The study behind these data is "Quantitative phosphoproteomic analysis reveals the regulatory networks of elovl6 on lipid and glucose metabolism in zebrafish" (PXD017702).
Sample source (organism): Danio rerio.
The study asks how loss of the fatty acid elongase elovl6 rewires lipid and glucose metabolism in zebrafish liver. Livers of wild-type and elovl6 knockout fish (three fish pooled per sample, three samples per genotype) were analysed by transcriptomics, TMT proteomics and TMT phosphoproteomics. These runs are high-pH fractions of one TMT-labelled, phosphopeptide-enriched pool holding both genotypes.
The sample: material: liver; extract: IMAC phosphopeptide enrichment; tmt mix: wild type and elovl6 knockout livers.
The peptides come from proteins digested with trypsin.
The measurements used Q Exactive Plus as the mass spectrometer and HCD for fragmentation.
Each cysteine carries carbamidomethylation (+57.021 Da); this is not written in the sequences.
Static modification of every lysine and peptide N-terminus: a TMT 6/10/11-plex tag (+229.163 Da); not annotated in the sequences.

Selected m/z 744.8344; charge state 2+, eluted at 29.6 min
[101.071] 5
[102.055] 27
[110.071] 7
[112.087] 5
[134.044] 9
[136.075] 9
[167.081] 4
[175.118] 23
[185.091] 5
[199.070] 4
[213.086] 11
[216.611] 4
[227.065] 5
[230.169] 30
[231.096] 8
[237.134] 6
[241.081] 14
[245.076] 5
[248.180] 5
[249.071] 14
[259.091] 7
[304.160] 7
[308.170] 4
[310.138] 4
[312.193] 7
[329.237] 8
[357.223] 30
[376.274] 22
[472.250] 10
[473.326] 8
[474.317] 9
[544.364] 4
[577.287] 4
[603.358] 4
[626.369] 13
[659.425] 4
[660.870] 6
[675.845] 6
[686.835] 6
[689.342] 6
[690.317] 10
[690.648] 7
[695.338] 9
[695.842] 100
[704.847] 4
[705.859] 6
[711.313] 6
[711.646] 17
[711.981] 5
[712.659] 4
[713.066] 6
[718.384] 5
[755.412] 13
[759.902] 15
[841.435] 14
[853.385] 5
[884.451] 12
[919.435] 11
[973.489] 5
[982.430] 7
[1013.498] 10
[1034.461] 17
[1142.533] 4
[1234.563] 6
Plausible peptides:
- SMENLDDIS[+79.9663]R: 90%
Theoretical neutral mass: 1487.6530 Da; Intensity explained: 38%; Bonds covered: 4 of 9; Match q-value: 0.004; Source protein: Lipolysis-stimulated lipoprotein receptor (lsr, A0A0R4IPT5); Location: 421-430; Protein's organism: Danio rerio; Neutral mass: 1487.654 Da; Order taken from the database: S1-E3, N4-D6, I8-S9
Explained peaks: 175.118 -> y1, 577.287 -> b3, 919.435 -> b6, 1034.461 -> b7, 357.223 -> y3-H3PO4, 472.250 -> y4-H3PO4, 695.842 -> precursor-H3PO4^2+, 102.055 -> immonium E, 112.087 -> immonium R-NH3, 230.169 -> intact tag